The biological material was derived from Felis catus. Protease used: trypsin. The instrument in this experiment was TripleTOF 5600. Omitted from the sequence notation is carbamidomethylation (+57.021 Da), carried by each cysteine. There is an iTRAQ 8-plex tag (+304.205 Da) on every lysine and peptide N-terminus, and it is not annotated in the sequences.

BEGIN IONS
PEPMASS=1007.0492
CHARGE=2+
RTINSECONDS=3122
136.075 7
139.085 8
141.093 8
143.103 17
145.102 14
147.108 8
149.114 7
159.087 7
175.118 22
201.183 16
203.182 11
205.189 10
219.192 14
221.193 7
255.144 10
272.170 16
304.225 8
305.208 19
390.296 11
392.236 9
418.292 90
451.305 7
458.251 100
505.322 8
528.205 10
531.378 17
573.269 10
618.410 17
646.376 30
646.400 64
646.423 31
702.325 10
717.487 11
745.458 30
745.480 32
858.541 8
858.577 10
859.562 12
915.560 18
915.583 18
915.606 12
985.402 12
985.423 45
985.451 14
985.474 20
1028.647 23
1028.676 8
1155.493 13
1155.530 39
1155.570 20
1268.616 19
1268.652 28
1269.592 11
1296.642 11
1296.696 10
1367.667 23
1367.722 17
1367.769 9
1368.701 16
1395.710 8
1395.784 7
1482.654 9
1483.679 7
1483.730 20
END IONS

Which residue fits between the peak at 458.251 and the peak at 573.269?
That is a gap of 115.018, so it matches aspartate (D) (residue mass 115.027).

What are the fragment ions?
175.118: y1 +R | 272.170: y2 +P | 458.251: y3 +W | 573.269: y4 +D | 702.325: y5 +E | 985.451: y8 +PGE | 1155.530: y10 +GL | 1268.616: y11 +I | 1367.722: y12 +V | 418.292: b1 +I | 531.378: b2 +L | 646.400: b3 +D | 745.480: b4 +V | 858.577: b5 +I | 915.583: b6 +G | 1028.676: b7 +L | 255.144: y2-NH3 | 390.296: a1 | 618.410: a3 | 528.205: int. EDWP

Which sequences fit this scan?
ILDVIGLPGEEDWPR
Estimated probability: 99%

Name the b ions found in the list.
b1, b2, b3, b4, b5, b6 and b7.

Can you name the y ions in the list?
y1, y2, y3, y4, y5, y8, y10, y11 and y12.